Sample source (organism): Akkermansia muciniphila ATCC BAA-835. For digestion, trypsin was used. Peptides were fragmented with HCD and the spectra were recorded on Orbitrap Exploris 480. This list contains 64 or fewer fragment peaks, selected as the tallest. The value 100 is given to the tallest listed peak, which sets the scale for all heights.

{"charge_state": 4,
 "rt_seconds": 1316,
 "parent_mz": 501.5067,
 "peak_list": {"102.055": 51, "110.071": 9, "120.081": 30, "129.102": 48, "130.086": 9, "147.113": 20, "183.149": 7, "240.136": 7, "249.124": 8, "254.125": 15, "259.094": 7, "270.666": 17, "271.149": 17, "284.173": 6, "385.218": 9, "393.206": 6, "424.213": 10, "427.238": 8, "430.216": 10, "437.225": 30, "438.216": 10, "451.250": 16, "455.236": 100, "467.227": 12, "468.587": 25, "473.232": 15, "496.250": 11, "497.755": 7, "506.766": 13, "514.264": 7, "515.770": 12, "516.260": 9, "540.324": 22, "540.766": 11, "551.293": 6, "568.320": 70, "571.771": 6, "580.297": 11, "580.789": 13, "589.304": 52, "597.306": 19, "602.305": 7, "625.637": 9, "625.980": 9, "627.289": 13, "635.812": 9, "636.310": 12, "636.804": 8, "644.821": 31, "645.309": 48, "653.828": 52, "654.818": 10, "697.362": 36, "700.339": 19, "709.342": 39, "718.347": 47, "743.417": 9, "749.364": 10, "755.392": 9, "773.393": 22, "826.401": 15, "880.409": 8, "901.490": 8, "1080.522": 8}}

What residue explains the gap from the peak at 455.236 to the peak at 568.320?
The gap comes to 113.084. The residue that fits is leucine or isoleucine (L/I), residue mass 113.084.

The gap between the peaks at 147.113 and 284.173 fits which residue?
The gap amounts to 137.060; the matching residue is histidine (H) at residue mass 137.059.

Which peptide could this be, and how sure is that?
NRPSLEEFEKKMETHK
Confidence in the match: 99%

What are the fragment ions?
102.055 immonium E | 110.071 immonium H | 120.081 immonium F | 129.102 y1-H2O | 130.086 y1-NH3 | 147.113 y1 | 249.124 y4-NH3^2 | 254.125 b2-NH3 | 259.094 internal-EE | 271.149 b2 | 284.173 y2 | 385.218 y3 | 393.206 y9^3 | 427.238 a4 | 437.225 b4-H2O | 451.250 y7^2 | 455.236 b4 | 496.250 y4-H2O | 506.766 y8-H2O^2 | 514.264 y4 | 515.770 y8^2 | 540.324 a5 | 551.293 b5-NH3 | 568.320 b5 | 580.297 y9-H2O^2 | 580.789 y9-NH3^2 | 589.304 y9^2 | 627.289 y5-H2O | 644.821 y10-H2O^2 | 645.309 y5 | 653.828 y10^2 | 697.362 b6 | 709.342 y11-H2O^2 | 718.347 y11^2 | 755.392 y6-H2O | 773.393 y6 | 826.401 b7 | 901.490 y7